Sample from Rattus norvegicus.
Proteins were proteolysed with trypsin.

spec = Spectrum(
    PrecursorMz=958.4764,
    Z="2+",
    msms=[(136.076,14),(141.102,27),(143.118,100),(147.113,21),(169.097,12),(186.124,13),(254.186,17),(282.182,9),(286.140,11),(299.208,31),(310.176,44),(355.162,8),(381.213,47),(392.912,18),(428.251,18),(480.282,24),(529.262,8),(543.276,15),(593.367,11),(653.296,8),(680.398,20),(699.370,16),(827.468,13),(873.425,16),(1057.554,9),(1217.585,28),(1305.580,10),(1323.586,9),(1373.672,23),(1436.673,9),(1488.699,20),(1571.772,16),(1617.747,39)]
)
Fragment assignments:
147.113 y1
310.176 y2
381.213 y3
480.282 y4
593.367 y5
680.398 y6
827.468 y7
1057.554 y9
1217.585 y10
1373.672 y12
543.276 b4
699.370 b6
1323.586 b11
1436.673 b12
282.182 b2-H2O
1305.580 b11-H2O
653.296 b11-H2O²⁺
136.076 Y immonium
Best candidate: IK[Carboxymethyl]ENGVC[Carbamidomethyl]TEFSLVAYK
Match confidence: about even
Close rivals: [Carboxymethyl]-IKENGVC[Carbamidomethyl]TEFSLVAYK [less likely]
Localization is not certain.
Precursor neutral mass: 1914.938 Da